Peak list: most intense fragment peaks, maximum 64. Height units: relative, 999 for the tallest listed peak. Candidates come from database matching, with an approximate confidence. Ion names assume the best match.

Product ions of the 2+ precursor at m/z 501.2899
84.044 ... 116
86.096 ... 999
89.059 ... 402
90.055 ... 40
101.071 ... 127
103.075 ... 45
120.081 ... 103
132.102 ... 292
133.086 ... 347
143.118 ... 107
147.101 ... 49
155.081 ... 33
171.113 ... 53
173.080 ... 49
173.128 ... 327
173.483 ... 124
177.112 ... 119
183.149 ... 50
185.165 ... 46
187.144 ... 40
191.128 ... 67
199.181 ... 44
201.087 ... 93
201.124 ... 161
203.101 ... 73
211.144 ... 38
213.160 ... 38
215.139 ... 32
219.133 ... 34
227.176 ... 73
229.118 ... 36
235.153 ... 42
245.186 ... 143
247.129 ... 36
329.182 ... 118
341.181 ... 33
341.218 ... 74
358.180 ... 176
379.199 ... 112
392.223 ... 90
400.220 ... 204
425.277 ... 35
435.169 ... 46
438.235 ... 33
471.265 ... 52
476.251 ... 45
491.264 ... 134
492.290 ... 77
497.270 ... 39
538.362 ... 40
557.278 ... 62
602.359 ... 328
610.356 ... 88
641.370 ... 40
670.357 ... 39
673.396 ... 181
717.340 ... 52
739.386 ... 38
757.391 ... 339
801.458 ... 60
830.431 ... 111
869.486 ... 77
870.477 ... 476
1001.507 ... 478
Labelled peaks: imm. Q-NH3 = 84.044, imm. L/I = 86.096, imm. Q = 101.071, y1 = 132.102, a2 = 173.128, internal-PI-CO = 183.149, b2 = 201.124, internal-PI = 211.144, y2-H2O = 227.176, y2 = 245.186, b3 = 329.182, internal-PIM(ox) = 358.180, y3 = 392.223, b4 = 400.220, internal-PIM(ox)L = 471.265, b5 = 497.270, y5-CH4SO = 538.362, y5 = 602.359, b6 = 610.356, y6 = 673.396, b7-H2O = 739.386, b7 = 757.391, y7 = 801.458, b8 = 870.477
Match: SLQAPIM(ox)LL
Match probability: 99%
Modifications: oxidation on M7
Theoretical neutral mass: 1000.5627 Da
Precursor mass error: +2.5 ppm
Explained intensity: 57%
Backbone bonds with an ion: 7 of 8
From protein: U5 small nuclear ribonucleoprotein 40 kDa protein (SNRNP40, Q96DI7)
Protein's organism: Homo sapiens

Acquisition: Derived from Homo sapiens. Conditions of this sample: run type: fraction series; strain: SK-N-MC expressing HLA-A*02:01; material: cells; health: Ewing sarcoma; treatment: untreated; extract: HLA class I peptides (bb7.2 immunoprecipitation); fraction: 1. The experiment did not involve protease digestion of the sample. Instrument used: Orbitrap Fusion.